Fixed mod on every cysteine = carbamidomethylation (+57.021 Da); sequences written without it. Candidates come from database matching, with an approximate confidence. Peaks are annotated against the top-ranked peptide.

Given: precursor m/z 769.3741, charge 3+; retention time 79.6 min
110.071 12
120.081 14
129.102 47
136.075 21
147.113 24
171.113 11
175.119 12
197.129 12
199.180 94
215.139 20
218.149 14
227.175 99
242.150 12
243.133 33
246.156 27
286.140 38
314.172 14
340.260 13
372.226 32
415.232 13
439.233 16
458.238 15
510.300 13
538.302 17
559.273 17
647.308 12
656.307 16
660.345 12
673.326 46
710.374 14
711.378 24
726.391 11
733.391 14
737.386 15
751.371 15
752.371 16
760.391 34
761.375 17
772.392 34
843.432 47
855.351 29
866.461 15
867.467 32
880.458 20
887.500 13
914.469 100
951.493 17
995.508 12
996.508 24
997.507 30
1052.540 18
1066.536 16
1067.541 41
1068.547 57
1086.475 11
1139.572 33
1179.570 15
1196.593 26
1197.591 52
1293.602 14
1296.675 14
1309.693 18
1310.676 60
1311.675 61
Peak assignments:
ion	m/z
y1 +R	175.119
y2 +A	246.156
y4 +PD	458.238
y5 +T	559.273
y6 +N	673.326
y7 +V	772.392
y8 +A	843.432
y9 +A	914.469
y14++	726.391
b8	855.351
b12	1293.602
y6-NH3	656.307
y10-H2O	995.508
y10-NH3	996.508
internal VAA	242.150
internal PINN	439.233
internal PINNV	538.302
Imm-Y	136.075
Suggested sequence: VDSYGSM(+15.99)VPINNVAAVNTPDAR
Conf.: very likely
Modifications: oxidation on M7; Calculated monoisotopic mass: 2305.1009 Da; Order not fixed by the main ion series: V1-V8, P9-N12, P19-D20
Likely interfering peptide: IIIEAEGVSYEIAK (2+), giving y1 147.113, y2 218.149, b2 227.175, b3 340.260, y6 710.374, y8 866.461, y10 1066.536

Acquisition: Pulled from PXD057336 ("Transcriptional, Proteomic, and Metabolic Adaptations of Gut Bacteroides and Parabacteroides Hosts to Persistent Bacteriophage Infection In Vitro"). enzyme=trypsin. Fragmentation was carried out by HCD, with Orbitrap Exploris 480 as the instrument.